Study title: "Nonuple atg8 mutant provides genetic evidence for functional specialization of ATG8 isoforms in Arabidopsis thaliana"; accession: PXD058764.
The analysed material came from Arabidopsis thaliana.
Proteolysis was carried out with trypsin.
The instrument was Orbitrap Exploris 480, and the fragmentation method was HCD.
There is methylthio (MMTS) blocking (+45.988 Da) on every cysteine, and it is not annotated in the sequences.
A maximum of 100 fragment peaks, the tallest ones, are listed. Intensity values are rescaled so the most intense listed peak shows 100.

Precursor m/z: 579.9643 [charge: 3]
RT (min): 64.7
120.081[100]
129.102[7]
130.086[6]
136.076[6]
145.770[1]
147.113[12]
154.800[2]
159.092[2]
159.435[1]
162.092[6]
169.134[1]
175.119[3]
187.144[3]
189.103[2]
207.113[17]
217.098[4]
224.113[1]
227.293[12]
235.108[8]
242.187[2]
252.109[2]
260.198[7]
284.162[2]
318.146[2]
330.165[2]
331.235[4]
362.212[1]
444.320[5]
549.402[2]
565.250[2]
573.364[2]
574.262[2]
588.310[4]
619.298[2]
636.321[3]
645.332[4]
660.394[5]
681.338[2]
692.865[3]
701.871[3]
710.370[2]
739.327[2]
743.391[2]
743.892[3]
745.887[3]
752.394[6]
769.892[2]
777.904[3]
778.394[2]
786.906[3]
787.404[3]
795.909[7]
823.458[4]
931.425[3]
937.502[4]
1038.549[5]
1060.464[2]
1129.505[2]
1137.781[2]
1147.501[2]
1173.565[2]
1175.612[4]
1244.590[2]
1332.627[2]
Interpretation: FSTLNHTNYSELALK
How sure: 99%
Mods: none | Molecular formula: C78H120N20O25 | Matched intensity: 77% | Backbone bonds with an ion: 14 of 14 | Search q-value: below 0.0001 | Residues the ladder does not order: none
Ion assignments: F immonium (120.08); y1-H2O (129.10); y1-NH3 (130.09); Y immonium (136.08); y1 (147.11); a2 (207.11); b2-H2O (217.10); int. NH-CO (224.11); b2 (235.11); y2-H2O (242.19); int. NH (252.11); y2 (260.20); b3-H2O (318.15); int. SEL (330.17); y3 (331.24); y4 (444.32); y5 (573.36); b10-H2O^2+ (574.26); y10^2+ (588.31); y11-H2O^2+ (636.32); y11^2+ (645.33); y6 (660.39); y12-H2O^2+ (692.87); y12^2+ (701.87); y13-H2O^2+ (743.39); y13-H2O^2+ M+1 (743.89); y13^2+ (752.39); y14-H2O^2+ (786.91); y14-NH3^2+ (787.40); y14^2+ (795.91); y7 (823.46); y8 (937.50); y9 (1038.55); y10 (1175.61)